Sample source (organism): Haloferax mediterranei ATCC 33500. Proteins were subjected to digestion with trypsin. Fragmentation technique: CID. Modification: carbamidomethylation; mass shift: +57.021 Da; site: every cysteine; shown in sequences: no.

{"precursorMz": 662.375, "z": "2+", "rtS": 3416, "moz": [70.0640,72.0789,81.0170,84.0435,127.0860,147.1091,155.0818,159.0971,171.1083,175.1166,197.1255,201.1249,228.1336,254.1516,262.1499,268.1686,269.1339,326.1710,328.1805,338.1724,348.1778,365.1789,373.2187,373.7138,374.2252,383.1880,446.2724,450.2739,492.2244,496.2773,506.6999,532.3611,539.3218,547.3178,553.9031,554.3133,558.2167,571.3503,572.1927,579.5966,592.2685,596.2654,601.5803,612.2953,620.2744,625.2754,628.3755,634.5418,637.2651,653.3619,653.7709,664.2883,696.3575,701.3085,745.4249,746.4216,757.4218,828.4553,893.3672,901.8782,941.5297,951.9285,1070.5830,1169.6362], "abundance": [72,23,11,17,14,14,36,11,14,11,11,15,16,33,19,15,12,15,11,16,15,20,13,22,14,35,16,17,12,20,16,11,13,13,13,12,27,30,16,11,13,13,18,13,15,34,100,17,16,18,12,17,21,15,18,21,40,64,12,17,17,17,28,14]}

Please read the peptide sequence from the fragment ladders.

The precursor at m/z 662.375 with charge 2+ has a neutral mass of 1322.735 Da.

y ions: C-terminus first, starting mass water plus a proton (19.018):
y1 175.1166: +156.0988 = R
y2 262.1499: +87.0333 = S
y(n) 571.3503: +309.2004 = a gap, not read here
y(n) 628.3755: +57.0252 = G
y(n) 757.4218: +129.0463 = E
y(n) 828.4553: +71.0335 = A
y(n) 941.5297: +113.0744 = L/I
y(n) 1070.5830: +129.0533 = E
y(n) 1169.6362: +99.0532 = V
The whole peptide (MH+) lies 154.11 above the last y ion, matching a gap, not read here

b series, read from the N-terminus, beginning at a proton (1.007):
b2 155.0818: +154.0745 = a gap that may be G + P (this step gives no order)
b3 254.1516: +99.0698 = V
b4 383.1880: +129.0364 = E
b5 496.2773: +113.0893 = L/I
b7 696.3575: +200.0802 = a gap that may be A + E (this step gives no order)

What the steps support is <154.0745>VELAEG<309.2004>SR; they leave the rest open. L is written for L/I.

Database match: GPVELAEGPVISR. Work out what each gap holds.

GP weighs 154.074, for the gap of 154.0745.
PVI weighs 309.205, for the gap of 309.2004.
The peptide's calculated mass is 1322.719 Da.

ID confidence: probable, 90%
Matched peaks: y6+ = 628.3755; imm. P = 70.0640; y8+ = 828.4553; y7+ = 757.4218; b2+ = 155.0818; b4+ = 383.1880; b3+ = 254.1516; y5+ = 571.3503; y10+ = 1070.5830; imm. V = 72.0789; b7+ = 696.3575; b4-H2O+ = 365.1789; b5+ = 496.2773; y2+ = 262.1499; precursor-H2O++ = 653.3619; imm. E-H2O = 84.0435; y9+ = 941.5297; IS internal = 201.1249; PVE internal = 326.1710; a2+ = 127.0860; y11+ = 1169.6362; y1+ = 175.1166